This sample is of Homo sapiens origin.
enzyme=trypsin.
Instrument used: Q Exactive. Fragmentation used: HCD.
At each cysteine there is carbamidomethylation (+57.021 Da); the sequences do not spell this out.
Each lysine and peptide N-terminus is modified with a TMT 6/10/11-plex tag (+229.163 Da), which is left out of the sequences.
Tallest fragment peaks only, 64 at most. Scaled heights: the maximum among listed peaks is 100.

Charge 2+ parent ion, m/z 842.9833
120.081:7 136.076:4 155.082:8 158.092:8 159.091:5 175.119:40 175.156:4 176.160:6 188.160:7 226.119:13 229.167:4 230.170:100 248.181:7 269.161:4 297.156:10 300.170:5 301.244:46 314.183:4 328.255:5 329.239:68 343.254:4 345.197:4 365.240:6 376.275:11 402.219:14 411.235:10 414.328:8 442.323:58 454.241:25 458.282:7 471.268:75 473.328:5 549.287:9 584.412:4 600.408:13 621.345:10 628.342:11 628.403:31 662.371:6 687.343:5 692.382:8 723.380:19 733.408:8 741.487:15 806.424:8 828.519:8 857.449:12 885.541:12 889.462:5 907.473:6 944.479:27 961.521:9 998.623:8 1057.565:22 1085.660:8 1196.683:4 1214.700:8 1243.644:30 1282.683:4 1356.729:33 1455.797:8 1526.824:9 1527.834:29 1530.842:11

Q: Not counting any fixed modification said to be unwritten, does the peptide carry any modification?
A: The answer is no.

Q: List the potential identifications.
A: VLWLSGLSEPGAAR (near certain)

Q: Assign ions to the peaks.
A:
internal PG 155.082
y1-17 158.092
immonium W 159.091
y1 175.119
internal PGA 226.119
whole tag 230.170
internal PGAA 297.156
y3-17 300.170
a1 301.244
b1 329.239
a2 414.328
b2 442.323
y5-17 454.241
y5 471.268
a3 600.408
b3 628.403
y7 687.343
b4 741.487
b5 828.519
y9 857.449
b6 885.541
y10 944.479
b7 998.623
y11 1057.565
b8 1085.660
b9-18 1196.683
b9 1214.700
y12 1243.644
y13 1356.729

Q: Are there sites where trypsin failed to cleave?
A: No.

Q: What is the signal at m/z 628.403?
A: m/z 628.403 is b3: the first 3 residues (VLW), charge 1+.

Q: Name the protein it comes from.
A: Cytosolic iron-sulfur assembly component 2A (CIAO2A, Q9H5X1), residues 15 to 28.

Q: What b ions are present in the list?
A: b1, b2, b3, b4, b5, b6, b7, b8 and b9.